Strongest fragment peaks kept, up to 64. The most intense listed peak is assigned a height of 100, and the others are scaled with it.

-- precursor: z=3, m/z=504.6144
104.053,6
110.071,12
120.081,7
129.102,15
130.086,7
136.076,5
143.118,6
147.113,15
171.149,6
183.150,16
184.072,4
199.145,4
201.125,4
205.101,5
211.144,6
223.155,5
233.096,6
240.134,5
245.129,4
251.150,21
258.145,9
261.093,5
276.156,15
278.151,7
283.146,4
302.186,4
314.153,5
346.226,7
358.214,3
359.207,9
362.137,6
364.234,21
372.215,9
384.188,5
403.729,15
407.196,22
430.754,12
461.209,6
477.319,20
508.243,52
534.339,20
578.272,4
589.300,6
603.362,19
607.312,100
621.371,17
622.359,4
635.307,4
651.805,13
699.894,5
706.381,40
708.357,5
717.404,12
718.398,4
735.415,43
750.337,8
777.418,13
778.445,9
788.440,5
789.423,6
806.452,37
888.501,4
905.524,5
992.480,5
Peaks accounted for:
607.312 → y5
508.243 → y4
735.415 → b7
706.381 → y6
806.452 → b8
407.196 → y3
364.234 → b3
251.150 → b2
534.339 → b5
477.319 → b4
603.362 → b6-H2O
621.371 → b6
147.113 → y1
276.156 → y2
129.102 → y1-H2O
403.729 → b8++
777.418 → y7
110.071 → immonium H
717.404 → b7-H2O
258.145 → y2-H2O
359.207 → b7-H2O++
130.086 → y1-NH3
346.226 → b3-H2O
789.423 → b8-NH3
233.096 → TM internal
589.300 → y5-H2O
461.209 → VTME internal
104.053 → immonium M
171.149 → VV-CO internal
362.137 → TME internal
205.101 → TM-CO internal
223.155 → a2
905.524 → b9
788.440 → b8-H2O
302.186 → b6-H2O++
199.145 → VV internal
201.125 → VT internal
888.501 → b9-NH3
Match: HLILGSNAVVTMEK
P(correct): 0.99
Elemental formula: C66H114N18O20S | Monoisotopic mass: 1510.8177 Da | Error: +2.4 ppm | Organism: Cellulophaga lytica

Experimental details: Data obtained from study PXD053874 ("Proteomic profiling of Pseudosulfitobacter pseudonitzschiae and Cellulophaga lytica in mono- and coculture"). Organisms in this study: Cellulophaga lytica and Pseudosulfitobacter pseudonitzschiae. Proteins were subjected to digestion with trypsin. The mass spectrometer used was Orbitrap Exploris 480, with HCD as the fragmentation method.